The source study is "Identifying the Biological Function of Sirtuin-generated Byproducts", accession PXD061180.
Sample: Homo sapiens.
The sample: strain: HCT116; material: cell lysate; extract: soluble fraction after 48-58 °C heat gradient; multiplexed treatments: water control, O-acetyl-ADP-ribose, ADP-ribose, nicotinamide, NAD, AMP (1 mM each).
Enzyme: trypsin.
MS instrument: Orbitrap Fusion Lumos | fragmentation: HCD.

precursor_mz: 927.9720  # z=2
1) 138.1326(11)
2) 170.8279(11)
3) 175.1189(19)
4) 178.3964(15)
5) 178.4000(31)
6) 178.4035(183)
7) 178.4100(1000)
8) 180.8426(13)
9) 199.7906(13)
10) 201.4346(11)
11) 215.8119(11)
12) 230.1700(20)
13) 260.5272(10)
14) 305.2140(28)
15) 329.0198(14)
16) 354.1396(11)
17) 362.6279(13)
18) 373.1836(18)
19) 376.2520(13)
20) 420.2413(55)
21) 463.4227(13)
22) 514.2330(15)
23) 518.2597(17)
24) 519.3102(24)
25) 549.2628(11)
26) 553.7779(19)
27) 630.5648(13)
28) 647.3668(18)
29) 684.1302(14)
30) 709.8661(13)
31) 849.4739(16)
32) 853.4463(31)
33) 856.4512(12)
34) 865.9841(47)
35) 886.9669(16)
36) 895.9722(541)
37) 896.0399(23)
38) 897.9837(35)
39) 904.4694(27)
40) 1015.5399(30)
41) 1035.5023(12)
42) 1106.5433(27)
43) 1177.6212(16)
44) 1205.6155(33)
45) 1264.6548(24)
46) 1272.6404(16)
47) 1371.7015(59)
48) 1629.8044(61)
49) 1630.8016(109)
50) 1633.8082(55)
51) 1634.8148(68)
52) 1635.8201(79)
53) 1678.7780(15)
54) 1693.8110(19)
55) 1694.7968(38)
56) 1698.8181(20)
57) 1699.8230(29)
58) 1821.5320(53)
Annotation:
  895.9722 parent-CH4SO 2+
  1371.7015 y(12)-CH4SO
  420.2413 b(1)
  1205.6155 b(8)
  1015.5399 y(9)-CH4SO
  305.2140 whole tag
  904.4694 b(5)
  1106.5433 b(7)
  519.3102 b(2)
  175.1189 y(1)
  373.1836 y(3)-NH3
  647.3668 b(3)
  1272.6404 y(11)-CH4SO
  1177.6212 a(8)
  1035.5023 b(6)
Top hit: (+304.21)-DVQEQMAVLM(+15.99)QSR
Est. probability: 0.90
Also possible: none in contention
Monoisotopic mass: 1853.9300 Da; Error: -0.3 ppm; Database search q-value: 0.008; Protein: Rab GTPase-binding effector protein 1 (RABEP1, Q15276); Position in protein: 623-635; Species: Homo sapiens; Neutral mass: 1853.929 Da